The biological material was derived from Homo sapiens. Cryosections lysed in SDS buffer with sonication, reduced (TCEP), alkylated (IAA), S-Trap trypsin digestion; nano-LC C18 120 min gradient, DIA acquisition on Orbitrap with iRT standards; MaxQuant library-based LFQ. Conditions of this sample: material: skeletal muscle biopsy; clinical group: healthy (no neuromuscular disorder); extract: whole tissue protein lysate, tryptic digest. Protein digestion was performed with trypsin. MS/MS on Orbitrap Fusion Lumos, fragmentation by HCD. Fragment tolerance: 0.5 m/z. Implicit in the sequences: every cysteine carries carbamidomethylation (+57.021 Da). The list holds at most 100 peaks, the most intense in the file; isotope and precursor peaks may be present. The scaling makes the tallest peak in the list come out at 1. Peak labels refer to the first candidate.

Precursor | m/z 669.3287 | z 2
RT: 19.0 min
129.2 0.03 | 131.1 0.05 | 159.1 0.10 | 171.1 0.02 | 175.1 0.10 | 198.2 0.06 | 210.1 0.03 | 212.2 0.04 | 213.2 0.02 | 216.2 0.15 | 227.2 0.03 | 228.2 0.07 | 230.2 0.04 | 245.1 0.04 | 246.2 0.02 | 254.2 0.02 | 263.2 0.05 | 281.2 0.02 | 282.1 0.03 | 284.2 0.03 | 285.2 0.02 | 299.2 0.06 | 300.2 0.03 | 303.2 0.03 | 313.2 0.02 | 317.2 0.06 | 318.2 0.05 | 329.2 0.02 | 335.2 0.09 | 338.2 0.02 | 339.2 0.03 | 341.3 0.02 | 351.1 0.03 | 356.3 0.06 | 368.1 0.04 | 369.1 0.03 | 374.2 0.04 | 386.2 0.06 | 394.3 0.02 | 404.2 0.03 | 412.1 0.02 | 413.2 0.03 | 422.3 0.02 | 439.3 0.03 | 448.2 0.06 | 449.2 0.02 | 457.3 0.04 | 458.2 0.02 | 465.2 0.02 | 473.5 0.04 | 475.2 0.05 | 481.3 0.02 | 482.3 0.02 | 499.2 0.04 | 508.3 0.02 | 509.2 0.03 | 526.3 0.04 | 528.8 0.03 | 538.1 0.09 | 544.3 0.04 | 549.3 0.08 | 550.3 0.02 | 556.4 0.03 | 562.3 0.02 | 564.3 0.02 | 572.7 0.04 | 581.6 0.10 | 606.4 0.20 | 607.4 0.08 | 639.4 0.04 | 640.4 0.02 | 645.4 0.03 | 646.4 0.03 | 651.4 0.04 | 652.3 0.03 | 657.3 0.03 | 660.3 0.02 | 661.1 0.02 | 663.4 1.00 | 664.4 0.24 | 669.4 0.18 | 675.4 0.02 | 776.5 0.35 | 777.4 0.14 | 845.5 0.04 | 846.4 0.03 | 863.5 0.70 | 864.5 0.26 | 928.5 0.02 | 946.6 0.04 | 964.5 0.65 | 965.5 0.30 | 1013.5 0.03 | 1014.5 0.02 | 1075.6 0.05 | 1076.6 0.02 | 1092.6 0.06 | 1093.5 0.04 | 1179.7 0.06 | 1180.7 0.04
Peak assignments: y1 (175.1), y2 (335.2), y3 (448.2), y4 (549.3), y5 (606.4), y6 (663.4), y7 (776.5), y8 (863.5), y9 (964.5), y10 (1092.6), y11 (1179.7), b2 (159.1), b4 (374.2), b5 (475.2), b6 (562.3), b7 (675.4), y2-H2O (317.2), y6-H2O (645.4), y8-H2O (845.5), y9-H2O (946.6), y10-NH3 (1075.6), b3-H2O (228.2), b4-H2O (356.3), b5-H2O (457.3), b6-H2O (544.3), b7-H2O (657.3), a2 (131.1), y3 isotope (449.2), y4 isotope (550.3), y5 isotope (607.4), y6 isotope (664.4), y7 isotope (777.4), y8 isotope (864.5), y9 isotope (965.5), y10-NH3 isotope (1076.6), y10 isotope (1093.5), y11 isotope (1180.7)
Candidate peptides:
1. ASSQTSLGGTICR	0.99
Modified residues: only the fixed ones | Theoretical neutral mass: 1336.6405 Da | Mass error: +1.7 ppm | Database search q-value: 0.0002 | From protein: Myomesin-2 (MYOM2, P54296) | Protein's organism: Homo sapiens